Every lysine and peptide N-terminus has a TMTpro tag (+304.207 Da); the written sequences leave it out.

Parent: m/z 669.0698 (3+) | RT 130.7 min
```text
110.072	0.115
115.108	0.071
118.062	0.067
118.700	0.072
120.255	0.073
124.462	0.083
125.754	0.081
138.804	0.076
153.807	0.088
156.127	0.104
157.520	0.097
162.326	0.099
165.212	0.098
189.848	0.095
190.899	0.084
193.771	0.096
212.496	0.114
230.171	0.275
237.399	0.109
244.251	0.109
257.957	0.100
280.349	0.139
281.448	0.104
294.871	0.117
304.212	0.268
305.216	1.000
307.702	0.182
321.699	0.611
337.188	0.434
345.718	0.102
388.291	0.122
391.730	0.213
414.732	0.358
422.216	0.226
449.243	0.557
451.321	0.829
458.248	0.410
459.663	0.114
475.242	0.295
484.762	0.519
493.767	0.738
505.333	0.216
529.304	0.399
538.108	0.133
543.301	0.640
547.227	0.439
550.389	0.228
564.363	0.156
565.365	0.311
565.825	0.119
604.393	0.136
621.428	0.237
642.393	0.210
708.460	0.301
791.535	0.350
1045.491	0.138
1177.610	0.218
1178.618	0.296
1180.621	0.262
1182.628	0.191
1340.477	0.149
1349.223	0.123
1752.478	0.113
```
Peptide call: LSHAN(deam)SAVVLSAVK
Conf.: almost certain
Other candidates: -
Theoretical neutral mass: 2004.1865 Da; Mass error: +0.5 ppm; Share of listed intensity explained: 47%
Assigned peaks: y(1) (451.321), y(2) (550.389), y(3) (621.428), y(4) (708.460), b(2) (505.333), b(3) (642.393), b(3)^2+ (321.699), b(5)^2+ (414.732), b(6)^2+ (458.248), b(7)^2+ (493.767), b(8)^2+ (543.301), b(6)-18^2+ (449.243), b(7)-18^2+ (484.762), H immonium (110.072), tag ion (305.216)

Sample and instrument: Sample: Mus musculus. Cortex synaptic (Triton-insoluble) fraction; urea/thiourea extraction, barocycler trypsin digestion, TMTpro 16plex labelling, high-pH reversed-phase fractionation with concatenation; nanoLC C18 on Orbitrap Eclipse with FAIMS (CV -45/-60/-75), HCD MS2. Recorded for this sample: strain: Ts65Dn x B6C3F1 offspring; material: cerebral cortex synaptic fraction; extract: Triton-insoluble synaptic fraction. Proteolysis: trypsin.